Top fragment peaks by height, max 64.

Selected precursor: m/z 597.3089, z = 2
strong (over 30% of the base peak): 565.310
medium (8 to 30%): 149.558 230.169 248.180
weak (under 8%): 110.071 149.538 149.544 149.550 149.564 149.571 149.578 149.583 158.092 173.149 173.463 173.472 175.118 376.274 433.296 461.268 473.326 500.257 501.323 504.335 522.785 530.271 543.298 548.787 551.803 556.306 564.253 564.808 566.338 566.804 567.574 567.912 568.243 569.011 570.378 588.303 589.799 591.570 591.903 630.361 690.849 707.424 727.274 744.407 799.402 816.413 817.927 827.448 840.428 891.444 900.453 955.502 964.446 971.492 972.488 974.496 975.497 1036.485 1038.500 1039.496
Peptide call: (+229.16)-TGLEGGM(+15.99)QR
ID confidence: probable
Modified residues: a TMT 6/10/11-plex tag on the N-terminus and oxidation on M7 | Elemental formula: C45[13C]4H85N14[15N]O17S | Backbone bonds with an ion: 5 of 8 | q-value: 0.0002 | Source protein: Amine oxidase (CTHT_0016800, G0S2D0) | Residues: 693-701 | Measured neutral mass: 1192.603 Da | Residues the ladder does not order: T1-L3
Peak identities:
565.310,precursor-CH4SO++
230.169,intact tag
473.326,a3+
175.118,y1+
744.407,b6+
630.361,b4+
827.448,b7-CH4SO+
500.257,y5-CH4SO+
588.303,precursor-H2O++
799.402,y8-CH4SO+
501.323,b3+
955.502,b8-CH4SO+
891.444,b7+
564.253,y5+
158.092,y1-NH3+

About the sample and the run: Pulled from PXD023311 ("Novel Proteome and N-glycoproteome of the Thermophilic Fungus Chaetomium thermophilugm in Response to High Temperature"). Species: Thermochaetoides thermophila. Sample conditions: strain: CGMCC 3.17990; material: mycelium; medium: CCM medium; time: 3 days growth; temperature: 30, 50 and 55 °C mixed in one TMT set; fraction: 14. Cleaved with trypsin. Instrument and fragmentation method: Q Exactive Plus, HCD.